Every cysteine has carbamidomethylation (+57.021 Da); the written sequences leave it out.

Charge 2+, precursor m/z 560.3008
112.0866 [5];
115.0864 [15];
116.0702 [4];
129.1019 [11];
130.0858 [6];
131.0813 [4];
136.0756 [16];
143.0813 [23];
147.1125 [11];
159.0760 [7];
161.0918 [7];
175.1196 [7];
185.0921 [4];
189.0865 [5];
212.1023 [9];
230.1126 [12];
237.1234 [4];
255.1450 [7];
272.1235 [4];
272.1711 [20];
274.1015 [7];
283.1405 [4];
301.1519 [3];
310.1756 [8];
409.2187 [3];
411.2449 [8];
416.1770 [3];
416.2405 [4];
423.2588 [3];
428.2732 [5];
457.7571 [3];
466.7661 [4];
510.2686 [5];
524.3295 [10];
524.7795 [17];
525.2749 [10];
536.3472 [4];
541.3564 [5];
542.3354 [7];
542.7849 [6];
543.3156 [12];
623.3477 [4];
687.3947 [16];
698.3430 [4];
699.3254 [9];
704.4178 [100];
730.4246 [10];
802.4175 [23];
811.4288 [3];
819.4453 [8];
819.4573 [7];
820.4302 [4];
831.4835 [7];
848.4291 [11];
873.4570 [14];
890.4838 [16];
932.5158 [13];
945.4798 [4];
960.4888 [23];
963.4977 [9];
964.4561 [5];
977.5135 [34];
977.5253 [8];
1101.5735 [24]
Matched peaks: immonium R-17 (112.0866); a2 (115.0864); internal AS-28 (131.0813); immonium Y (136.0756); b2 (143.0813); internal AS (159.0760); y1 (175.1196); b3-18 (212.1023); b3 (230.1126); y2-17 (255.1450); y2 (272.1711); internal SAD (274.1015); b4-18 (283.1405); b4 (301.1519); y3-17 (411.2449); b5 (416.1770); y3 (428.2732); y4-17 (524.3295); y9(2+) (524.7795); y4 (541.3564); y5-17 (687.3947); y5 (704.4178); y6-17 (802.4175); y6 (819.4453); a8 (820.4302); b8 (848.4291); y7-17 (873.4570); y7 (890.4838); b9 (945.4798); y8-17 (960.4888); y8 (977.5135)
Potential peptides:
  AASADYLRPR (very high)
Theoretical neutral mass: 1118.5833 Da
Intensity explained: 66%
Precursor neutral mass: 1118.587 Da

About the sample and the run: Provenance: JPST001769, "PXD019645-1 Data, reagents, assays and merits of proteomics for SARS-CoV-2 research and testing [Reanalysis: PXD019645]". Digested with trypsin. Instrument = Orbitrap Fusion Lumos.